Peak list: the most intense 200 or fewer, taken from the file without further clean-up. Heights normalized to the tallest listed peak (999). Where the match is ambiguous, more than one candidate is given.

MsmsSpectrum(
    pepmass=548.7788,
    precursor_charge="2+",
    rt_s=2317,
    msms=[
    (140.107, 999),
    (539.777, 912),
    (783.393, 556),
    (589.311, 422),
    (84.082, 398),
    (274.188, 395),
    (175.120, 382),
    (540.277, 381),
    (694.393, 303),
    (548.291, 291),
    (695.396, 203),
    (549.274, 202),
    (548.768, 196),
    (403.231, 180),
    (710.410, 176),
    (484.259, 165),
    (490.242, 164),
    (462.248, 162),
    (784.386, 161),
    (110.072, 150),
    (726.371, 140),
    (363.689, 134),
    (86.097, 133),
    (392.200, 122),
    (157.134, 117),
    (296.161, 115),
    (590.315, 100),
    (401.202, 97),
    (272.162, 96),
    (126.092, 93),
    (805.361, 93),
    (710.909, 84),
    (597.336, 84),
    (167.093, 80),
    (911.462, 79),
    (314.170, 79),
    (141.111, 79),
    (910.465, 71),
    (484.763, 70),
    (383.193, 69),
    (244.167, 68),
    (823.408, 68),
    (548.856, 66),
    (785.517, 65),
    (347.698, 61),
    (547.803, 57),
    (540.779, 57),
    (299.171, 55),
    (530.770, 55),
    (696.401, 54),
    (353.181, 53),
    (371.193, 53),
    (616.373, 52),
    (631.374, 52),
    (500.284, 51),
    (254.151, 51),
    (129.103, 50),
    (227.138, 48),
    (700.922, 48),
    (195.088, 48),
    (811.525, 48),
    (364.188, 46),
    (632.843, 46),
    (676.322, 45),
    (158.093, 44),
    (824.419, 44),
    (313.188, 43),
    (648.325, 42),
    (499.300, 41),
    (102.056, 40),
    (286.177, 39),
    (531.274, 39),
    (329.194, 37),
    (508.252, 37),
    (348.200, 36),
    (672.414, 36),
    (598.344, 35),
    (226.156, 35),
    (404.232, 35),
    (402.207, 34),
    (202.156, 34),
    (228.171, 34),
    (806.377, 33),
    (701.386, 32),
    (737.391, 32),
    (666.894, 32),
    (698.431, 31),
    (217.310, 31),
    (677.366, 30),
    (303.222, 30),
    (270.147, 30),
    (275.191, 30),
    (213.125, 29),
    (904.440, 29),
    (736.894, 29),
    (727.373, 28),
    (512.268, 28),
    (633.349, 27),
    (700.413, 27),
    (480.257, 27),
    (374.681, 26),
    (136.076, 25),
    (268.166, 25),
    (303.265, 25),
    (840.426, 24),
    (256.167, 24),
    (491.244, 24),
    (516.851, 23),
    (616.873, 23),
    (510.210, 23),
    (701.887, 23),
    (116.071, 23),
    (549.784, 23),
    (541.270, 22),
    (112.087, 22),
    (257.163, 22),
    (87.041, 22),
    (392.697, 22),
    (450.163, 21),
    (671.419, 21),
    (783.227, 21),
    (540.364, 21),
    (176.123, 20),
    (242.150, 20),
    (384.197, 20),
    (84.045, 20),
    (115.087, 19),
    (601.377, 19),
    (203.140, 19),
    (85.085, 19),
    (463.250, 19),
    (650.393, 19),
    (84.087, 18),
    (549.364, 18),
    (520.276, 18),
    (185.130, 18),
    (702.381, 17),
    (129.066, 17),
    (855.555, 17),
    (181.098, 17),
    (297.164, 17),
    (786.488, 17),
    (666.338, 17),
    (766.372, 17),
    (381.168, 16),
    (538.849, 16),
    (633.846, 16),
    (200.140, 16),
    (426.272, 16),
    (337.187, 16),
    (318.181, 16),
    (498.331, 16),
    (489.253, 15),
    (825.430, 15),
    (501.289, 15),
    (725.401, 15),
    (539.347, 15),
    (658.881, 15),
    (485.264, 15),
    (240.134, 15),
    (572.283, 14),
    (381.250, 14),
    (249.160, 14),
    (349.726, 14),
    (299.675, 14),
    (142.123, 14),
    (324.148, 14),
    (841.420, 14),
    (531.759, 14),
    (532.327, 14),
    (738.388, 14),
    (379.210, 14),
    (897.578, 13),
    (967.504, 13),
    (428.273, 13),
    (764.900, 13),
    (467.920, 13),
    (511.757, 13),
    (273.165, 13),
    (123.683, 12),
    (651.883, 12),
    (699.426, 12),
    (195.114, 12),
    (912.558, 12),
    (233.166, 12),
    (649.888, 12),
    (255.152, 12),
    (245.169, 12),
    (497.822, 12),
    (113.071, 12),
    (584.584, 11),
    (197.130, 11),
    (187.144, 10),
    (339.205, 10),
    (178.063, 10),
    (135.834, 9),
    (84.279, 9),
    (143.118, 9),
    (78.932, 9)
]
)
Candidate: EK[Propionyl]GHWEVR
Confidence: highly likely, 90%
Modifications: propionylation on K2
Chemical formula: C49H73N15O14
Calculated mass: 1095.5461 Da
Intensity explained: 43%
Backbone bonds with an ion: 7 of 7
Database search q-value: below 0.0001
Taxon: Homo sapiens
Observed mass: 1095.543 Da
Labelled peaks: 84.045 Imm-E-H2O, 102.056 a1, 110.072 Imm-H, 112.087 Imm-R-NH3, 158.093 y1-NH3, 167.093 internal-GH-CO, 175.120 y1, 176.123 y1 M+1, 195.088 internal-GH, 242.150 internal-K[Propionyl]G, 257.163 y2-NH3, 274.188 y2, 275.191 y2 M+1, 286.177 a2, 296.161 b2-H2O, 297.164 b2-H2O M+1, 314.170 b2, 324.148 internal-HW, 353.181 b3-H2O, 363.689 y5++, 364.188 y5++ M+1, 371.193 b3, 379.210 internal-K[Propionyl]GH, 381.168 internal-GHW, 383.193 y6-H2O++, 392.200 y6++, 403.231 y3, 404.232 y3 M+1, 480.257 a4, 484.259 y7++, 484.763 y7++ M+1, 485.264 y7++ M+2, 490.242 b4-H2O, 491.244 b4-H2O M+1, 508.252 b4, 510.210 internal-GHWE, 539.777 prec-H2O++, 540.277 prec-H2O++ M+1, 540.779 prec-H2O++ M+2, 572.283 y4-NH3, 589.311 y4, 590.315 y4 M+1, 676.322 b5-H2O, 726.371 y5, 727.373 y5 M+1, 766.372 y6-NH3, 783.393 y6, 805.361 b6-H2O, 904.440 b7-H2O

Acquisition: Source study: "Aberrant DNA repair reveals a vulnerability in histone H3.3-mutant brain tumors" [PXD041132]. The sample material stems from Homo sapiens. Sample conditions: strain: U2OS; material: cells (histone gel bands from total extract). The sample was digested using trypsin. The mass spectrometer used was Q Exactive HF, with HCD as the fragmentation method.